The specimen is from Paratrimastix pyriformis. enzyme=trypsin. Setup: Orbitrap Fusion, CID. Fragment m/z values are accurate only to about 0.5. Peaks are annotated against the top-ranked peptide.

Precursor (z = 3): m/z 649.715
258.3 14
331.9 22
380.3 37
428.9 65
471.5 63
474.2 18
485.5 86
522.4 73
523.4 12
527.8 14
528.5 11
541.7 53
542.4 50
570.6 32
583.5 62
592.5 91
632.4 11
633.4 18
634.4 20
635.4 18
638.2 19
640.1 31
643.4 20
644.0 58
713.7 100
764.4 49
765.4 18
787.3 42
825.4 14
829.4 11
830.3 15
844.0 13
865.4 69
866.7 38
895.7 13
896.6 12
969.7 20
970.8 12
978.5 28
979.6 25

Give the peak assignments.
| m/z | ion |
|---|---|
| 258.3 | b2++ |
| 331.9 | b3++ |
| 380.3 | b4++ |
| 428.9 | b5++ |
| 485.5 | b6++ |
| 522.4 | y4 |
| 523.4 | y4 13C |
| 541.7 | b7++ |
| 583.5 | b8-H2O++ |
| 592.5 | b8++ |
| 633.4 | y5-H2O |
| 640.1 | b9-H2O++ |
| 643.4 | y11++ |
| 713.7 | b10++ |
| 764.4 | y6 |
| 765.4 | y6 13C |
| 787.3 | b11++ |
| 865.4 | y7 |
| 969.7 | b6 |
| 970.8 | b6 13C |
| 978.5 | y8 |

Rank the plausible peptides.
#1 (tmt)-REFPPLLTLEFLSR (prob. 99%)

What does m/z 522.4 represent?
The peak at m/z 522.4 belongs to y4, i.e. the last 4 residues (FLSR), charge 1+.

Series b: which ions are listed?
b2, b3, b4, b5, b6, b7, b8, b10 and b11.

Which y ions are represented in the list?
y4, y6, y7, y8 and y11.

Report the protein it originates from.
Adaptor protein complex 3 (AP-3) (PAPYR_9613, A0ABQ8UDL5), residues 75 to 88.